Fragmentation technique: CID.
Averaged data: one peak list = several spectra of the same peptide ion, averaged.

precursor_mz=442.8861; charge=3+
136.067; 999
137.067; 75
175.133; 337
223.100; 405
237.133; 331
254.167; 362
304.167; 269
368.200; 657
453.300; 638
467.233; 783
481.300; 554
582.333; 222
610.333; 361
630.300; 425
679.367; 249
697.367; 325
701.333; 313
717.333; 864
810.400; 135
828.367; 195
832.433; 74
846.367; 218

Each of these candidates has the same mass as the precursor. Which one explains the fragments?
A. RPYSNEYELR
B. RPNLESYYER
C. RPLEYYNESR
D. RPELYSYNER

Answer: B, RPNLESYYER. How many b and y ions does each candidate match? 1 for A, 10 for B, 1 for C and 2 for D.

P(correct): 99%
Peak labels:
- 237.133: b2-NH3
- 254.167: b2
- 304.167: y2
- 368.200: b3
- 453.300: a4
- 467.233: y3
- 481.300: b4
- 610.333: b5
- 630.300: y4
- 679.367: b6-H2O
- 697.367: b6
- 717.333: y5
- 828.367: y6-H2O
- 846.367: y6